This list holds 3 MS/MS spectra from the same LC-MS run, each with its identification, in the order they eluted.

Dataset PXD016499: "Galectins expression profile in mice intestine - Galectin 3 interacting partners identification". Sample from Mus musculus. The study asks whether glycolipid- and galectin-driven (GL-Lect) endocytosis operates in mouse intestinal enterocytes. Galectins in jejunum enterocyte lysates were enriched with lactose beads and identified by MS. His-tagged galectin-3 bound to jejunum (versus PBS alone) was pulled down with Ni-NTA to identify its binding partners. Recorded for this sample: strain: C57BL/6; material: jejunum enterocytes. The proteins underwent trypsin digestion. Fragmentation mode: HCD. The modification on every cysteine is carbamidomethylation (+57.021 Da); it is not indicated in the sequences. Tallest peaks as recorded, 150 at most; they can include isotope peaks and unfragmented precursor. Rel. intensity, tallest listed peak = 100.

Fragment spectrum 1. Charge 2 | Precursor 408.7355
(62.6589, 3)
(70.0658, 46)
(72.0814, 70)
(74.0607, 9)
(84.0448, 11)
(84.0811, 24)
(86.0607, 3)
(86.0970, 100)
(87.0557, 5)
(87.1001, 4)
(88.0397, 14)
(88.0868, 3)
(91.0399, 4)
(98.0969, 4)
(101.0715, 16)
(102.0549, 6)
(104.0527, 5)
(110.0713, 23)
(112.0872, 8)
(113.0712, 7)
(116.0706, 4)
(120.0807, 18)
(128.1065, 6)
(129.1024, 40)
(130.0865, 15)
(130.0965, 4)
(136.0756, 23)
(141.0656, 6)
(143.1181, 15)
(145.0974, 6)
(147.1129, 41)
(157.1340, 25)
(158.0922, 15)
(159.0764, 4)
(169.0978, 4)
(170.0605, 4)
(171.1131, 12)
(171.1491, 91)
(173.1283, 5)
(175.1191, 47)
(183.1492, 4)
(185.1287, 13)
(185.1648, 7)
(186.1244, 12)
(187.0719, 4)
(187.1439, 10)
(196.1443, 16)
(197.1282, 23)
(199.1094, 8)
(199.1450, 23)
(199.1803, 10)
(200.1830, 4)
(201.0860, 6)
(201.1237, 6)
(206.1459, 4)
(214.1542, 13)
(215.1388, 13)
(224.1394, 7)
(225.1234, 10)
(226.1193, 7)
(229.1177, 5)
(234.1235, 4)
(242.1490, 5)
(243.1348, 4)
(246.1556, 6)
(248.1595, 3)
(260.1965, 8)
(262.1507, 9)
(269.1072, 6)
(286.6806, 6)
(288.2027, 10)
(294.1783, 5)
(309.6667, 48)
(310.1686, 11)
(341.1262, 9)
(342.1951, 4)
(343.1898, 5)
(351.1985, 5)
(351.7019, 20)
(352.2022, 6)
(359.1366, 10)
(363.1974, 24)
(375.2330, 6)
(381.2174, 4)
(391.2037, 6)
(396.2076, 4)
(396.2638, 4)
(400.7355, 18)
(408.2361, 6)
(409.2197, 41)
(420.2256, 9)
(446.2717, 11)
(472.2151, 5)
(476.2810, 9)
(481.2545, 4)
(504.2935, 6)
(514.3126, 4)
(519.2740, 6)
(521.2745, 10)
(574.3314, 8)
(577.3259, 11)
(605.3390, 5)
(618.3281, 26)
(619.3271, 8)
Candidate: VVPTCLK, 0.95
Annotated peaks: P immonium 70.07; V immonium 72.08; T immonium 74.06; K-NH3 immonium 84.08; L/I immonium 86.10; L/I immonium isotope 87.10; y1-H2O 129.10; y1-NH3 130.09; y1 147.11; a2 171.15; b2 199.15; y2 260.20; y5(2+) 309.67; y5(2+) isotope 310.17; int PTC-H2O 341.13; int PTC 359.14; y3 420.23; y4 521.27; y5 618.33; y5 isotope 619.33

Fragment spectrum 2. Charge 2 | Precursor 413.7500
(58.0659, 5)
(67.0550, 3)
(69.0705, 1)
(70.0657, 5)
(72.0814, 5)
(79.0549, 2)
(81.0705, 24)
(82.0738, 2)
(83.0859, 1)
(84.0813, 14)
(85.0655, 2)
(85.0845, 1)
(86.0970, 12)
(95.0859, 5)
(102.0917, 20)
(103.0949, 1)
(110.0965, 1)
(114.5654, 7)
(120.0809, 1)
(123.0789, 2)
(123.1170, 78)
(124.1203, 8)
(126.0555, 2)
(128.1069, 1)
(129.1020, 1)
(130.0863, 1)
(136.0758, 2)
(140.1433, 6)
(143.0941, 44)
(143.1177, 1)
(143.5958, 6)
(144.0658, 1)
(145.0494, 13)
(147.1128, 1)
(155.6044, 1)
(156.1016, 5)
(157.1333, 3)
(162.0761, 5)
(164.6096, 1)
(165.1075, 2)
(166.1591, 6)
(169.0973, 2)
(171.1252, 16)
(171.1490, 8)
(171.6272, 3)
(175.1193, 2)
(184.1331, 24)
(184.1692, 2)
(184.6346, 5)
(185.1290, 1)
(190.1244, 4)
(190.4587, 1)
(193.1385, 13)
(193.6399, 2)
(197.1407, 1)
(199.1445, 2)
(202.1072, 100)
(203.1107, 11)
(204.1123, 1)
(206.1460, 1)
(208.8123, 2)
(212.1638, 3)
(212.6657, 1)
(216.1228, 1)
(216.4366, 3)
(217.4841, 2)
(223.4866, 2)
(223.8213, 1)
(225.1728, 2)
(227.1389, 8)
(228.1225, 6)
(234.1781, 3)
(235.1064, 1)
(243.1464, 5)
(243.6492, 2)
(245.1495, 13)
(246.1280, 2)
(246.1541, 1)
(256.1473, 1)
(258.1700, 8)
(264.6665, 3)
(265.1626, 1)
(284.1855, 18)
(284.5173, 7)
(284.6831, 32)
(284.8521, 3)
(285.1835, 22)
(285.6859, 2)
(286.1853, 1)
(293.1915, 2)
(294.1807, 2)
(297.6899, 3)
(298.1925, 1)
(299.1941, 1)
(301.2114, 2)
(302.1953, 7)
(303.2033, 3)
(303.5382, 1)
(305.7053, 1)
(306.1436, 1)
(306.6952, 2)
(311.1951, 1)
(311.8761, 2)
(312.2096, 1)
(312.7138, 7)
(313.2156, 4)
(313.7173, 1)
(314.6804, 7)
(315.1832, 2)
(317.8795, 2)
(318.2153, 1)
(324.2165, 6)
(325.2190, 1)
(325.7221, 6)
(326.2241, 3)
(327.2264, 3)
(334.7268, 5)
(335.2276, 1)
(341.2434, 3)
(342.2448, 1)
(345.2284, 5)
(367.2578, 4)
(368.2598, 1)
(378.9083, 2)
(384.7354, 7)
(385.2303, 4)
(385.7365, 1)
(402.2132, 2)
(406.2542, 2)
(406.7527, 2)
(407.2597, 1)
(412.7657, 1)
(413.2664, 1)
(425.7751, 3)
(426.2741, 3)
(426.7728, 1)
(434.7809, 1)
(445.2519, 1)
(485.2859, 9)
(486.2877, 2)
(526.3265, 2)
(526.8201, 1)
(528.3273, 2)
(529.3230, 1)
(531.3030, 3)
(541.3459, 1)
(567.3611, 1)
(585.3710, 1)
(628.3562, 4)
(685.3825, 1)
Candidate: VVPWGIR, 0.90
Annotated peaks: P immonium 70.07; V immonium 72.08; L/I immonium 86.10; a2 171.15; y1 175.12; b2 199.14; y5(2+) 314.68; y5(2+) isotope 315.18; y3 345.23; y4 531.30; y5 628.36

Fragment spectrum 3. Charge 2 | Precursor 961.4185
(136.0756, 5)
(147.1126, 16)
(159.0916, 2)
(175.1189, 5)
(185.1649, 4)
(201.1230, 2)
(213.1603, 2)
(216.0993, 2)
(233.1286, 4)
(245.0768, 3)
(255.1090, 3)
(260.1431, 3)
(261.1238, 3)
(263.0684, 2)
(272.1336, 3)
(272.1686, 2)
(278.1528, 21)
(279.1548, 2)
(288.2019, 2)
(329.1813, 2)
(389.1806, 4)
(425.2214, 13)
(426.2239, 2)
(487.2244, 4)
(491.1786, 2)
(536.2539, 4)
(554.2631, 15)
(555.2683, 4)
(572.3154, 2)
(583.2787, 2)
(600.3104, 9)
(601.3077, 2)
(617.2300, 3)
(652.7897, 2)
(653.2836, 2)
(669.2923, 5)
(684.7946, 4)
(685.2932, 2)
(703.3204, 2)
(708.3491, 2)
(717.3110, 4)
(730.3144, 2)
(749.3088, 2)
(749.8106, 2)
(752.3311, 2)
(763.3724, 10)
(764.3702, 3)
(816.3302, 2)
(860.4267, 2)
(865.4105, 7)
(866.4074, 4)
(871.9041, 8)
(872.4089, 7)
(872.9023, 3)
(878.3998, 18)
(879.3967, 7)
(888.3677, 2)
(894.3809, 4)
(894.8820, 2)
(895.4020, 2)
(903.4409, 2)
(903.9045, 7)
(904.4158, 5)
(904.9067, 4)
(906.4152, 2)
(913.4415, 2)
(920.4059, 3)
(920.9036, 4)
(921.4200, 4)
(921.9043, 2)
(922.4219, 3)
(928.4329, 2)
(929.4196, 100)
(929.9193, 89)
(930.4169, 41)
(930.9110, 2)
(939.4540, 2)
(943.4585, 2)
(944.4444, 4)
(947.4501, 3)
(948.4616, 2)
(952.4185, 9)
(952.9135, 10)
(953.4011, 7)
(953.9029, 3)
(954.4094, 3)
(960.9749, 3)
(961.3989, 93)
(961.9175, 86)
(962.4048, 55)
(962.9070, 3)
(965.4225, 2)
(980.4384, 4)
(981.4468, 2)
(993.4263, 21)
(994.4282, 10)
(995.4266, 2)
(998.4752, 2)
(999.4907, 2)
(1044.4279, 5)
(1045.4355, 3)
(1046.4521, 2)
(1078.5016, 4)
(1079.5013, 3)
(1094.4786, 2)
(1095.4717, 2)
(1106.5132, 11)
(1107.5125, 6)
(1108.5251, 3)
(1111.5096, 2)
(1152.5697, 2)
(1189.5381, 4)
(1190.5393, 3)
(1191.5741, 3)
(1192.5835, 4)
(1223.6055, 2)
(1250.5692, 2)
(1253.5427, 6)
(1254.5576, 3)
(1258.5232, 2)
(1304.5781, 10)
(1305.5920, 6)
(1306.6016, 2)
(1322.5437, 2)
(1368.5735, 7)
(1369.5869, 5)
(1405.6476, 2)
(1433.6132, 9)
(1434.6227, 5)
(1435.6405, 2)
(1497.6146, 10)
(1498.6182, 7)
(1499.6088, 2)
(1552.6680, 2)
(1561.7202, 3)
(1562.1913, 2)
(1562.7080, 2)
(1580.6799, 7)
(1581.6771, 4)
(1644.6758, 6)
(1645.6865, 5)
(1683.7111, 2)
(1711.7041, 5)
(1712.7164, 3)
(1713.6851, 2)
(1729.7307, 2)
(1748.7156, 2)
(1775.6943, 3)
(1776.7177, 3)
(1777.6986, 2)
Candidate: DRSQLYDDLM[Oxidation]DEFMK, 0.99
Annotated peaks: Y immonium 136.08; y1 147.11; int SQ 216.10; int DE 245.08; b2-NH3 255.11; y2-H2O 260.14; y2-NH3 261.12; int M[Oxidation]D 263.07; b2 272.13; y2 278.15; y2 isotope 279.15; int SQL 329.18; y3 425.22; y3 isotope 426.22; b4 487.22; int DDLM[Oxidation] 491.18; y4-H2O 536.25; y4 554.26; y4 isotope 555.27; a5 572.32; b5-NH3 583.28; b5 600.31; y5 669.29; b11(2+) 684.79; b11(2+) isotope 685.29; b12(2+) 749.31; b12(2+) isotope 749.81; y6-CH4SO 752.33; b6 763.37; b6 isotope 764.37; y6 816.33; y7-CH4SO 865.41; y7-CH4SO isotope 866.41; y14-CH4SO(2+) 871.90; y14-CH4SO(2+) isotope 872.41; b7 878.40; b7 isotope 879.40; b14(2+) 888.37; y14-NH3(2+) 895.40; y14(2+) 903.90; y7 929.42; y7 isotope 930.42; p-H2O(2+) 952.42; p-H2O(2+) isotope 952.91; y8-CH4SO 980.44; y8-CH4SO isotope 981.45; b8 993.43; b8 isotope 994.43; b8 2nd isotope 995.43; y8 1044.43; y8 isotope 1045.44; y9-CH4SO 1095.47; b9 1106.51; b9 isotope 1107.51; b9 2nd isotope 1108.53; b10 1253.54; y10-CH4SO 1258.52; b11-CH4SO 1304.58; b11-CH4SO isotope 1305.59; b11-CH4SO 2nd isotope 1306.60; y10 1322.54; b11 1368.57; b11 isotope 1369.59; b12-CH4SO 1433.61; b12-CH4SO isotope 1434.62; b12 1497.61; b12 isotope 1498.62; b12 2nd isotope 1499.61; b13-CH4SO 1580.68; b13-CH4SO isotope 1581.68; b13 1644.68; b13 isotope 1645.69